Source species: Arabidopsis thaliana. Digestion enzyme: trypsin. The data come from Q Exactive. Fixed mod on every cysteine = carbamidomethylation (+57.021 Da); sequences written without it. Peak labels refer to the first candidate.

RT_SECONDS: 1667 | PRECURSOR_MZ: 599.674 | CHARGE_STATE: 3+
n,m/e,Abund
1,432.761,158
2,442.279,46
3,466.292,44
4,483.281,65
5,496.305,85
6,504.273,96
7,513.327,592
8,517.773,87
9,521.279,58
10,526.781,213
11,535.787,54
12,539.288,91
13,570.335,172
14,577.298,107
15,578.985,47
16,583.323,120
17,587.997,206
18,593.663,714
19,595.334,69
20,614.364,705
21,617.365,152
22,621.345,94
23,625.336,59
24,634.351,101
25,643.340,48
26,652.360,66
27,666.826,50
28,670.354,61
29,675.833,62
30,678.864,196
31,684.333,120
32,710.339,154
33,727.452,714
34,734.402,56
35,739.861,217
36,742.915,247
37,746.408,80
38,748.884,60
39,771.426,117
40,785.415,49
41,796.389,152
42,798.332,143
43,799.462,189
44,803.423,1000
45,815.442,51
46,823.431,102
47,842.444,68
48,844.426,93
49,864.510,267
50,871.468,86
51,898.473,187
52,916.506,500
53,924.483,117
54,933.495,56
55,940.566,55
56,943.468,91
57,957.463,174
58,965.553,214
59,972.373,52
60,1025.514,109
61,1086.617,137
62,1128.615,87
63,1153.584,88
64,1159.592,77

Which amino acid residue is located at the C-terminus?
R, that is, arginine.

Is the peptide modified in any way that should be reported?
Nope.

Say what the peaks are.
432.76 (y7^2), 483.28 (y8^2), 526.78 (b9-18^2), 535.79 (b9^2), 539.29 (b5-17), 583.32 (b10-18^2), 593.66 (prec-18^3), 614.36 (y5), 621.35 (y10^2), 652.36 (b6-17), 670.35 (y11-17^2), 678.86 (y11^2), 727.45 (y6), 734.40 (y12-17^2), 742.92 (y12^2), 799.46 (y13^2), 803.42 (b14-17^2), 815.44 (b7-17), 864.51 (y7), 933.50 (b8), 965.55 (y8), 1128.62 (y9)

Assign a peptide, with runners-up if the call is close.
QALKDLYTHLTPIQR
Posterior probability: 99%
Next best: none

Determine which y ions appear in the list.
y5, y6, y7, y8, y9, y10, y11, y12 and y13.

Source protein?
Acetyl-coenzyme A carboxylase carboxyl transferase subunit alpha, chloroplastic (CAC3, Q9LD43), residues 138 to 152 (other genes whose proteins hold it: 1).

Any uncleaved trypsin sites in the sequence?
Yes; the enzyme missed 1, after K4.

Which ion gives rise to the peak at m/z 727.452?
m/z 727.452: y6, the last 6 residues (LTPIQR), charge 1+.